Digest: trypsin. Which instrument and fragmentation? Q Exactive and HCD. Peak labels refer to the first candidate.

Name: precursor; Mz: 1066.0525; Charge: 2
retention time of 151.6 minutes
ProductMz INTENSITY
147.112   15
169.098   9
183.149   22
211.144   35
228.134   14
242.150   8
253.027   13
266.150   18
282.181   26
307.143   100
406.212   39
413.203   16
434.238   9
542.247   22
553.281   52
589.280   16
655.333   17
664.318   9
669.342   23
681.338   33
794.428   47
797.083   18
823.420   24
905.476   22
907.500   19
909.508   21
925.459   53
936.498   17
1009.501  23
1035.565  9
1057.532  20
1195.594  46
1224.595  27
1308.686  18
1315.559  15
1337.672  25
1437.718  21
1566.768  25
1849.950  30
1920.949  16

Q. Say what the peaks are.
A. 147.112: y(1)+ +K | 307.143: y(2)+ +C[Carbamidomethyl] | 406.212: y(3)+ +V | 553.281: y(4)+ +F | 681.338: y(5)+ +Q | 794.428: y(6)+ +L | 907.500: y(7)+ +I | 1035.565: y(8)+ +Q | 1195.594: y(9)+ +C[Carbamidomethyl] | 1308.686: y(10)+ +I | 1437.718: y(11)+ +E | 1566.768: y(12)+ +E | 925.459: y(15)++ +PSV | 1920.949: y(16)+ +A | 1009.501: y(17)++ +P | 211.144: b(2)+ +IP | 282.181: b(3)+ +A | 823.420: b(8)+ | 936.498: b(9)+ +I | 1224.595: b(11)+ +C[Carbamidomethyl]Q | 1337.672: b(12)+ +I | 664.318: y(5)-NH3+ | 183.149: a(2)+ | 1057.532: parent-NH3++ | 169.098: internal PA | 242.150: internal QI | 266.150: internal PAP | 413.203: internal PSVE | 542.247: internal PSVEE | 655.333: internal PSVEEI

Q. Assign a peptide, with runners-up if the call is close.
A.
- IPAPSVEEIC[Carbamidomethyl]QILQFVC[Carbamidomethyl]K [confident, 99%]

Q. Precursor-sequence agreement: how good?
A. theoretical_mz=1066.0499; error=+2.4 ppm.

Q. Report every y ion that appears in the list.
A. y1, y2, y3, y4, y5, y6, y7, y8, y9, y10, y11, y12, y15, y16 and y17.